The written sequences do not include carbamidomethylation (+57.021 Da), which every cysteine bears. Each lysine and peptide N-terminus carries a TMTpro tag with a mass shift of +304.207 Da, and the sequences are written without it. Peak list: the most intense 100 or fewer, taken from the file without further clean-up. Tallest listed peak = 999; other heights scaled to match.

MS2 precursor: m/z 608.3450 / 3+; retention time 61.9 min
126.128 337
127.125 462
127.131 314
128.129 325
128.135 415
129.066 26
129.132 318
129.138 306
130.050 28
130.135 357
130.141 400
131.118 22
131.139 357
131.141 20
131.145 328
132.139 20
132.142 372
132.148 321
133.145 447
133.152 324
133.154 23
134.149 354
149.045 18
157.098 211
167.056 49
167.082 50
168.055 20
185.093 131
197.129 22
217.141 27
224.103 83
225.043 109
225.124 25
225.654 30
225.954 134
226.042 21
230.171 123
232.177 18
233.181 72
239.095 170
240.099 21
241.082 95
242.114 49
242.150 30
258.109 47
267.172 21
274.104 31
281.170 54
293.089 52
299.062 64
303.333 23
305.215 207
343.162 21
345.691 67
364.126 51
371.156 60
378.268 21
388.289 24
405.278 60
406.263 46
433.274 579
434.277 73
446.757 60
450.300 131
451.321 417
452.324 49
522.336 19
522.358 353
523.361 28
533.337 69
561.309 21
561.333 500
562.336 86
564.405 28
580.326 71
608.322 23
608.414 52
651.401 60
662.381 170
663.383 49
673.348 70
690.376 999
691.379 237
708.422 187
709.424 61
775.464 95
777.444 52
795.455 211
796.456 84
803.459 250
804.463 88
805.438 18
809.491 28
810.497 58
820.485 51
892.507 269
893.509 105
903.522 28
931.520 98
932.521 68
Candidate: QQELQPSGEAK (99%)
PTMs: only the fixed ones
Theoretical neutral mass: 1822.0082 Da
Precursor mass error: +2.7 ppm
Bond coverage: 10 of 10
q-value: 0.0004
Protein's organism: Rattus norvegicus
Neutral mass: 1822.013 Da
Fragment matches:
| m/z | ion |
|---|---|
| 690.38 | b3 |
| 433.27 | b1 |
| 561.33 | b2 |
| 127.13 | tag reporter |
| 133.15 | tag reporter |
| 451.32 | y1 |
| 128.14 | tag reporter |
| 130.14 | tag reporter |
| 132.14 | tag reporter |
| 130.14 | tag reporter |
| 131.14 | tag reporter |
| 134.15 | tag reporter |
| 522.36 | y2 |
| 126.13 | tag reporter |
| 131.15 | tag reporter |
| 128.13 | tag reporter |
| 133.15 | tag reporter |
| 132.15 | tag reporter |
| 129.13 | tag reporter |
| 127.13 | tag reporter |
| 129.14 | tag reporter |
| 892.51 | y6 |
| 803.46 | b4 |
| 691.38 | b3 13C |
| 157.10 | int. PS-28 |
| 795.46 | y5 |
| 305.22 | whole tag |
| 708.42 | y4 |
| 662.38 | a3 |
| 185.09 | int. PS |
| 893.51 | y6 13C |
| 931.52 | b5 |
| 775.46 | a4 |
| 804.46 | b4 13C |
| 562.34 | b2 13C |
| 796.46 | y5 13C |
| 224.10 | int. PSG-18 |
| 434.28 | b1 13C |
| 673.35 | b3-17 |
| 533.34 | a2 |
| 932.52 | b5 13C |
| 709.42 | y4 13C |
| 446.76 | y6^2 |
| 405.28 | a1 |
| 371.16 | int. PSGE |
| 651.40 | y3 |
| 777.44 | y5-18 |
| 167.08 | int. PS-18 |
| 452.32 | y1 13C |
| 663.38 | a3 13C |
| 242.11 | int. PSG |
| 258.11 | int. QE |
| 274.10 | int. SGE |
| 242.15 | int. LQ |
| 523.36 | y2 13C |
| 903.52 | a5 |
| 133.15 | tag reporter |
| 240.10 | int. QE-18 |
| 132.14 | tag reporter |
| 131.14 | tag reporter |

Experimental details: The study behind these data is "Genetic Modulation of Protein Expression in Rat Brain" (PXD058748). The analysed material came from Rattus norvegicus. Sample details: material: whole brain. The protease here was trypsin. Recorded with HCD fragmentation (instrument: Orbitrap Fusion).